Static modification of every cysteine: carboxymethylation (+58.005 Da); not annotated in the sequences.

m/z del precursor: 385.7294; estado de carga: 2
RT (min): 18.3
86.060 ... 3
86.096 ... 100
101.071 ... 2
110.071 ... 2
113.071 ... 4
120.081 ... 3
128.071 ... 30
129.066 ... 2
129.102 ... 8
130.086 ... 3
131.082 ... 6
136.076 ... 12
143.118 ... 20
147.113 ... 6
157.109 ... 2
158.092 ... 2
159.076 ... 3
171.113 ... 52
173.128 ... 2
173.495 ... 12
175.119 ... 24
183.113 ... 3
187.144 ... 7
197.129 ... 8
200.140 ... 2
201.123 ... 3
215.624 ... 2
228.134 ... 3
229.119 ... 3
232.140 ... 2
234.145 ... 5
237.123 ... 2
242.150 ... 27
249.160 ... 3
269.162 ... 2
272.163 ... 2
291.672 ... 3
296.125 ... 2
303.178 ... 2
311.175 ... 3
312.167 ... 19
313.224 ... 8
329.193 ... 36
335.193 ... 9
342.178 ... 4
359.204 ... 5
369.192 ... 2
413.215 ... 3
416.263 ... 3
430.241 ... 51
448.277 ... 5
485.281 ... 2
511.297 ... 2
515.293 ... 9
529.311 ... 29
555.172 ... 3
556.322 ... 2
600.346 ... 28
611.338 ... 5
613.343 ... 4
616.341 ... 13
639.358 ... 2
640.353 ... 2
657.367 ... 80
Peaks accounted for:
* 175.119 = y1 +R
* 232.140 = y2 +G
* 329.193 = y3 +P
* 430.241 = y4 +T
* 215.624 = y4²⁺
* 529.311 = y5 +V
* 600.346 = y6 +A
* 657.367 = y7 +G
* 171.113 = b2 +IG
* 242.150 = b3 +A
* 157.109 = y1-H2O
* 158.092 = y1-NH3
* 312.167 = y3-NH3
* 413.215 = y4-NH3
* 511.297 = y5-H2O
* 291.672 = y6-H2O²⁺
* 639.358 = y7-H2O
* 143.118 = a2
* 101.071 = internal-GA-CO
* 129.066 = internal-GA
* 173.128 = internal-VT-CO
* 183.113 = internal-VT-H2O
* 201.123 = internal-VT
* 228.134 = internal-GAV
* 86.096 = Imm-L/I
Possible sequences:
  IGAVTPGR - 99%
Modified residues: none
Molecular formula: C33H59N11O10
Calculated monoisotopic mass: 769.4446 Da
Precursor mass error: -0.5 ppm
Explained intensity: 71%
Residues the ladder does not order: none

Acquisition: organism=Sus scrofa. Conditions of this sample: material: vocal fold; treatment: native (not decellularized). Enzyme: trypsin. Spectra from Orbitrap Fusion.